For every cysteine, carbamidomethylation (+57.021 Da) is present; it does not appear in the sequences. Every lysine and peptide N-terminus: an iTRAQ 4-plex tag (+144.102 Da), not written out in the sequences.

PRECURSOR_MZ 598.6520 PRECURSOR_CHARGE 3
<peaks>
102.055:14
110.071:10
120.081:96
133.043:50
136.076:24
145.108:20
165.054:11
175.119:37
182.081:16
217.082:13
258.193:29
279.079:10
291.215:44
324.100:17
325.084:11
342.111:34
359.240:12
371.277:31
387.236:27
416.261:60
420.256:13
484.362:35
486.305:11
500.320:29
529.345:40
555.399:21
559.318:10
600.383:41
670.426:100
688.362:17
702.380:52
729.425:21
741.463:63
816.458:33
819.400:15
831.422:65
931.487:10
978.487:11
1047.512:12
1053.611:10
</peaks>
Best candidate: LEISDEFSEAIGALR
ID confidence: 0.99
Modified residues: only the fixed ones
Error: +0.7 ppm
Explained intensity: 52%
Protein match: EH domain-containing protein 2 (Ehd2, Q8BH64)
Protein positions: 194-208
Observed mass: 1792.934 Da
Peak identities: immonium E at 102.055 | immonium F at 120.081 | whole tag at 145.108 | y1 at 175.119 | int. SE at 217.082 | b1 at 258.193 | y3 at 359.240 | b2 at 387.236 | y4 at 416.261 | b3 at 500.320 | y5 at 529.345 | y6 at 600.383 | b5 at 702.380 | y7 at 729.425 | y8 at 816.458 | b6 at 831.422 | b7 at 978.487 | b8-H2O at 1047.512

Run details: The sample material stems from Mus musculus. Sample conditions: material: sperm; itraq mix: Cmtm4 knockout and wild type. Cleavage enzyme: trypsin. Data were collected on Q Exactive.